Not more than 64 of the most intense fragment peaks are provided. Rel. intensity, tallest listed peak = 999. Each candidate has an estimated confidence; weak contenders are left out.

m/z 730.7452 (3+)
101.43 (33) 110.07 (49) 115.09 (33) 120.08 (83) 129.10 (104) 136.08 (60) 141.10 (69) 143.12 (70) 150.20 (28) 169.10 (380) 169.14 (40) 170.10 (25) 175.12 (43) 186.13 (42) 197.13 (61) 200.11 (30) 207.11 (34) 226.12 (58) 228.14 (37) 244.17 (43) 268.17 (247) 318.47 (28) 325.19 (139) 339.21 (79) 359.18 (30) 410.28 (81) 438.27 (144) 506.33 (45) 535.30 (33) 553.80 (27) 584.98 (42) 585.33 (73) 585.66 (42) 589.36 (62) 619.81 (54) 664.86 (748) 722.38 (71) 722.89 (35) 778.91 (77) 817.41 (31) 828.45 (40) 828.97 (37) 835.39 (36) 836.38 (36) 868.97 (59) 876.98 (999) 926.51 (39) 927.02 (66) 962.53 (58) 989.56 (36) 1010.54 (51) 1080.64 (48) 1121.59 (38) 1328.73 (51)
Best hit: GIPAVPVIDPNGVLMGEISRR (prob. 90%)
Share of listed intensity explained: 67%
Bond coverage: 8 of 20
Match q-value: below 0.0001
Protein: CBS domain-containing protein (C3Y92_04365, A0A4P6HIX7)
Observed mass: 2189.214 Da
Residues whose order the peaks leave open: G1-P3, P10-R20
Marked peaks: 876.98 [y16²⁺], 664.86 [y12²⁺], 169.10 [internal PA], 268.17 [b3], 438.27 [b5], 410.28 [a5], 339.21 [b4], 778.91 [y14²⁺], 722.38 [y13²⁺], 143.12 [a2], 141.10 [internal PA-CO], 927.02 [y17²⁺ iso1], 197.13 [internal VP], 1328.73 [y12], 175.12 [y1], 169.14 [internal VP-CO], 828.45 [y15²⁺], 926.51 [y17²⁺], 170.10 [internal PA iso1]

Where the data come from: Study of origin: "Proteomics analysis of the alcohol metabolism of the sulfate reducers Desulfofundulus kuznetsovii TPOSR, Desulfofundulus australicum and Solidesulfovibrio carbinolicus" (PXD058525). The sample: material: cells; genotype: wild type; treatment: electron donor: methanol; dose: 20 mM; medium: sulfate basal medium with cobalt and vitamin B12; time: mid-exponential phase. Cleaved with trypsin. MS2 spectra: HCD, acquired on Orbitrap Exploris 480.